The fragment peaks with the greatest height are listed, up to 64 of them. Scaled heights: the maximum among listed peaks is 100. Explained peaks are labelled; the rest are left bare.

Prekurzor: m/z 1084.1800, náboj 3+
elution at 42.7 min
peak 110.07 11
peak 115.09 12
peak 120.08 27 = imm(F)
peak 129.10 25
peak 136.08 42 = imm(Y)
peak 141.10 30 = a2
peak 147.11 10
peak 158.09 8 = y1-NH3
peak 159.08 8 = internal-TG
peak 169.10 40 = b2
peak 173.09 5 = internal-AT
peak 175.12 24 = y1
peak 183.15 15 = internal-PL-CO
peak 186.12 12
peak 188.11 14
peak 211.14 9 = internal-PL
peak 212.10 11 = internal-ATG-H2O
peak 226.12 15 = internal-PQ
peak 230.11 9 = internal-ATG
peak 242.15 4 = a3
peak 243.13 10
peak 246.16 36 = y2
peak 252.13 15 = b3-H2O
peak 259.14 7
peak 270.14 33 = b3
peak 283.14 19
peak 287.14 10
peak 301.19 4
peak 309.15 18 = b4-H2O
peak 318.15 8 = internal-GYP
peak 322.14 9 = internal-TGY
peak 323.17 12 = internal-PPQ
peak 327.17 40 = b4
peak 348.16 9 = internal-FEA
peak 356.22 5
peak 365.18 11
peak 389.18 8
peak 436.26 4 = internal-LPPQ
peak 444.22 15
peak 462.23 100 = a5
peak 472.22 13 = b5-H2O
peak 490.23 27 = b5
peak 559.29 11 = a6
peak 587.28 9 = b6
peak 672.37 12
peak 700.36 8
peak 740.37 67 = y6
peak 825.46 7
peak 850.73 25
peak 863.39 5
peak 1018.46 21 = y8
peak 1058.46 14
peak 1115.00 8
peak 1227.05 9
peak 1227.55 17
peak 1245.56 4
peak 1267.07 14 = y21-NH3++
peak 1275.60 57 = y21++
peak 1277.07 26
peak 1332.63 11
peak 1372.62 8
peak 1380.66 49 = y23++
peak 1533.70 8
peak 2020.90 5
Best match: PATGYPLPPQIFNESQYRGDYDAFFEAR picked at isotope +1
Probability correct: 85%
Chemical formula: C150H209N37O45
Theoretical neutral mass: 3248.5203 Da
Cleavages seen: 10 of 27
Protein's organism: Homo sapiens
Order not shown by the fragments: P1-A2, P8-D20, Y21-D22, A23-E26

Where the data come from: The sample material stems from Homo sapiens. Proteome profiling of breast tumor biopsies from breast adenocarcinoma patients to assess the functional state of cancer-associated fibroblasts. Biopsies were taken at different distances from the tumor. Here the runs are cytosolic fractions of tumor tissue from three patients, with technical repeat injections. Recorded for this sample: material: breast tumor biopsy tissue; clinical group: breast adenocarcinoma. The protease used was trypsin. The method of fragmentation was HCD.